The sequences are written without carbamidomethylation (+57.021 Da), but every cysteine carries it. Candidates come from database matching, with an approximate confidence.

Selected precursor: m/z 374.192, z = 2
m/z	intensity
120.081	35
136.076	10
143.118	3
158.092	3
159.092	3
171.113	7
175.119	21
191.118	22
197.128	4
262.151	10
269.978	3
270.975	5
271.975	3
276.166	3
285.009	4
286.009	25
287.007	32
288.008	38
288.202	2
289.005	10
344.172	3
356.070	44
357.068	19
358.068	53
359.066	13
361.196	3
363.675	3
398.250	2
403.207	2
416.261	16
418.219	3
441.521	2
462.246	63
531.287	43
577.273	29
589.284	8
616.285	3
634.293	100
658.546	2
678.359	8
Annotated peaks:
y1: 175.119
y2: 361.196
y3: 462.246
y4: 577.273
y5: 634.293
b2: 171.113
y1-NH3: 158.092
y2-NH3: 344.172
y5-H2O: 616.285
a2: 143.118
Imm-W: 159.092
ID: IGDTWR
Probability: 99%
PTMs: none
Elemental formula: C33H50N10O10
Matched intensity: 36%
Protein's organism: Homo sapiens
Precursor neutral mass: 746.369 Da
Stretches of unproven order: none

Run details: Sample: Homo sapiens. Proteins were digested with trypsin. Fragmentation used: HCD.